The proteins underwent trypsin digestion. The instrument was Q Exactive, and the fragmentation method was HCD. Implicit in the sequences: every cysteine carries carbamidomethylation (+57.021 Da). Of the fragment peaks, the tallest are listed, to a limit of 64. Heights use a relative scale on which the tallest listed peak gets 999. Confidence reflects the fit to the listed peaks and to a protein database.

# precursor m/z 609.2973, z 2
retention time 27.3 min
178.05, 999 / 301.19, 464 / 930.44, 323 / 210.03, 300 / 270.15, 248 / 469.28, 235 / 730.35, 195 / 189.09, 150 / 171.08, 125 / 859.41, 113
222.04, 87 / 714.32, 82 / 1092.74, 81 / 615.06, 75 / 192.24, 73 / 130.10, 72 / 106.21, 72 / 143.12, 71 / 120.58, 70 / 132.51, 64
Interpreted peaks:
* 171.08 = b2-H2O
* 189.09 = b2
* 270.15 = b3-H2O
* 301.19 = y3
* 469.28 = y5
* 730.35 = y7
* 859.41 = y8
* 930.44 = y9
Call: STVAETCPAPGK
Confidence in the match: near certain, 99%
Backbone bonds with an ion: 6 of 11; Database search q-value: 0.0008; Measured neutral mass: 1216.580 Da; Peptide ends: one end was not made by the enzyme; Residues whose order the peaks leave open: S1-T2, T6-C7, P8-A9, P10-K12